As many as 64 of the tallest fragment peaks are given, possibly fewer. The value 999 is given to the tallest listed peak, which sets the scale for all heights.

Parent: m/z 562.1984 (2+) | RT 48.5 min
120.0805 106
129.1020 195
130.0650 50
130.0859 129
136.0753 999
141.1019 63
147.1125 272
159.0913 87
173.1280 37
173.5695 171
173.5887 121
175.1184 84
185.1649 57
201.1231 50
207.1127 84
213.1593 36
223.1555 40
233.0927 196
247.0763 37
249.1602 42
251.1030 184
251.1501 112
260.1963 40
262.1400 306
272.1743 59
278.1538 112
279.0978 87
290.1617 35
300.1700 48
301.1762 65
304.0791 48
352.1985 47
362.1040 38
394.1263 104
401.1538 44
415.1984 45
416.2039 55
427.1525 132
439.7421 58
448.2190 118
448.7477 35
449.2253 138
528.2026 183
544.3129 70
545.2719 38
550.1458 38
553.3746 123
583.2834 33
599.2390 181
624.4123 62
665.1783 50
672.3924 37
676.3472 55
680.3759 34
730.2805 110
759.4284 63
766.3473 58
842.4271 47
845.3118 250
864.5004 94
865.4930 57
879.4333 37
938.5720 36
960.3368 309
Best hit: YDDMATC[+45.9877]MK - 99%
Precursor error: -2.8 ppm
Cleavages seen: 8 of 8
Species: Mus musculus
Observed mass: 1122.382 Da
Annotation: {"129.1020": "y(1)-18", "130.0859": "y(1)-17", "136.0753": "immonium Y", "147.1125": "y(1)", "247.0763": "int DM", "251.1030": "a(2)", "278.1538": "y(2)", "279.0978": "b(2)", "362.1040": "int DDM", "394.1263": "b(3)", "427.1525": "y(3)", "528.2026": "y(4)", "599.2390": "y(5)", "730.2805": "y(6)", "845.3118": "y(7)", "960.3368": "y(8)"}

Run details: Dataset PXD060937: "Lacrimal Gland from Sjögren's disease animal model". The material is from Mus musculus. Sample conditions: material: lacrimal gland; strain: NOR/LtJ (NOD-derived); health: Sjögren's disease model (dry eye); time: 38 weeks of age; extract: urea lysate, S-Trap tryptic digest. Enzymatic digestion was performed using trypsin. Instrument: Orbitrap Fusion ETD, HCD.